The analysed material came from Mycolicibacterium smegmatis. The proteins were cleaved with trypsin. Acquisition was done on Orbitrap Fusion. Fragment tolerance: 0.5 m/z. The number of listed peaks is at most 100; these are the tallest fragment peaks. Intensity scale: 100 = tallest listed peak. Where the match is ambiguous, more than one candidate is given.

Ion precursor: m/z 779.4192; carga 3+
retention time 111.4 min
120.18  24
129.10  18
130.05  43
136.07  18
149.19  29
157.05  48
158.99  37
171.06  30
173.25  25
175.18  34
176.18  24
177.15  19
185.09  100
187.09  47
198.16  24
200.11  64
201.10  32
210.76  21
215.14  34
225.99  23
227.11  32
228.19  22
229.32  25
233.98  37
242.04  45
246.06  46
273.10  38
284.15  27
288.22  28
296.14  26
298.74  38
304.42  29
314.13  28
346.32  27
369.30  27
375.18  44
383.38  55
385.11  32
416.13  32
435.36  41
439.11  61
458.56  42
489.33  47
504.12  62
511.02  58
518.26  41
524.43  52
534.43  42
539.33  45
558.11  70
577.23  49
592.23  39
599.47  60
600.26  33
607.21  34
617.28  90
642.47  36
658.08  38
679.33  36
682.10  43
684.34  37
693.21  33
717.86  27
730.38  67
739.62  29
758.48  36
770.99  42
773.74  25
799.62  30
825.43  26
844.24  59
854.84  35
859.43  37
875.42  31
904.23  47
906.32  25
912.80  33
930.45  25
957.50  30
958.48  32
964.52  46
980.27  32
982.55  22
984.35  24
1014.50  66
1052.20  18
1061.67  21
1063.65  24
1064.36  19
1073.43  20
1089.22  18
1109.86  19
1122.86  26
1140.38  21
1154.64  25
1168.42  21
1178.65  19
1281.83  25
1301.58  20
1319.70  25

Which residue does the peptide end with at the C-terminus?
Arginine, i.e. R.

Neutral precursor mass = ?
2335.236 Da, from (m/z − 1.00728) × 3.

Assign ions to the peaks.
175.18 y1 | 246.06 y2 | 173.25 y3++ | 489.33 y5 | 617.28 y6 | 730.38 y7 | 957.50 y9 | 592.23 y11++ | 739.62 y13++ | 185.09 b2 | 314.13 b3 | 859.43 b9 | 577.23 b11++ | 825.43 y8-H2O | 296.14 b3-H2O | 157.05 y1-H2O or a2 | 773.74 p-H2O+++ | 120.18 imm(F)

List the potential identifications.
ALELGC[Carbamidomethyl]GTGFFLLNLIQSGVAR - 99%

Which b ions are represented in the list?
b2, b3, b9 and b11.